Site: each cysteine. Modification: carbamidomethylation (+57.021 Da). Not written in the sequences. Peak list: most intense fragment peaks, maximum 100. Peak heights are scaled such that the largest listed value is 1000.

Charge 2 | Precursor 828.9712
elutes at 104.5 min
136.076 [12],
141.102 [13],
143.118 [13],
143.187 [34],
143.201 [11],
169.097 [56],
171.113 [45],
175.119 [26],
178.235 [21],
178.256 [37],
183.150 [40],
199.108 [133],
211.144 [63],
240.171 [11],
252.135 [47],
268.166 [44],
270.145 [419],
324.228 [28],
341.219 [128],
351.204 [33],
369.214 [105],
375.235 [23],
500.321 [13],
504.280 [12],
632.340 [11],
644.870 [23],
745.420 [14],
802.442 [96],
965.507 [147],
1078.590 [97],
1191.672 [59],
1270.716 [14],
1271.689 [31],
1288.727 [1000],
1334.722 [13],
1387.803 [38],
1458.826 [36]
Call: TPAVPLLYGLQESLR (99%)
PTMs: none
Calculated mass: 1655.9247 Da
Explained intensity: 94%
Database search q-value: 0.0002
Neutral mass: 1655.928 Da
Residues whose order the peaks leave open: T1-P2, S13-L14
Annotation:
  136.08 Y immonium
  141.10 internal PA-CO
  169.10 internal PA
  171.11 a2
  175.12 y1
  183.15 internal PL-CO
  199.11 b2
  211.14 internal PL
  252.14 b3-H2O
  268.17 internal PAV
  270.15 b3
  324.23 internal PLL
  341.22 a4
  351.20 b4-H2O
  369.21 b4
  375.24 y3
  504.28 y4
  632.34 y5
  644.87 y11 2+
  745.42 y6
  802.44 y7
  965.51 y8
  1078.59 y9
  1191.67 y10
  1270.72 y11-H2O
  1288.73 y11
  1387.80 y12
  1458.83 y13

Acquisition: The origin of the sample is Moorella thermoacetica ATCC 39073. Enzyme: trypsin. MS instrument: Orbitrap Fusion Lumos | fragmentation: HCD.